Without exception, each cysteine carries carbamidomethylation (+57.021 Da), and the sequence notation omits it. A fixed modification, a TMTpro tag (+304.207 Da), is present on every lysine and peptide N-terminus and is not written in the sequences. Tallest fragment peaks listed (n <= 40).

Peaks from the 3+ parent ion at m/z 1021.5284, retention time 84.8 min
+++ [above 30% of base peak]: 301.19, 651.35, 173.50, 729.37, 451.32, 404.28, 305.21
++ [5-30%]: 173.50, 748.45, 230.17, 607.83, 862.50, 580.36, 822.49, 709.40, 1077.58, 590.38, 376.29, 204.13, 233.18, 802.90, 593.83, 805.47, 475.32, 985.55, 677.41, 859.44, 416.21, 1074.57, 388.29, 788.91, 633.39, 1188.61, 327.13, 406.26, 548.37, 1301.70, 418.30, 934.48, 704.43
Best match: VAGTASGTQHAGDFICTVYLEEK - 0.99
Modifications: only the fixed ones
Monoisotopic mass: 3061.5676 Da
Precursor mass error: -1.4 ppm
Matched intensity: 40%
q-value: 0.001
Measured neutral mass: 3061.563 Da
Fragment ions:
- tag ion, 305.21
- a1, 376.29
- b1, 404.28
- y1, 451.32
- b2, 475.32
- y2, 580.36
- b10²⁺, 607.83
- b4, 633.39
- b5, 704.43
- y3, 709.40
- b13²⁺, 729.37
- b14²⁺, 802.90
- y4, 822.49
- b15²⁺, 859.44
- y5, 985.55
- b9, 1077.58

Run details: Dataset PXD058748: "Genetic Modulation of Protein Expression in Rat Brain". Derived from Rattus norvegicus. Sample conditions: material: whole brain. Proteins were proteolysed with trypsin. Fragmentation was carried out by HCD, with Orbitrap Fusion as the instrument.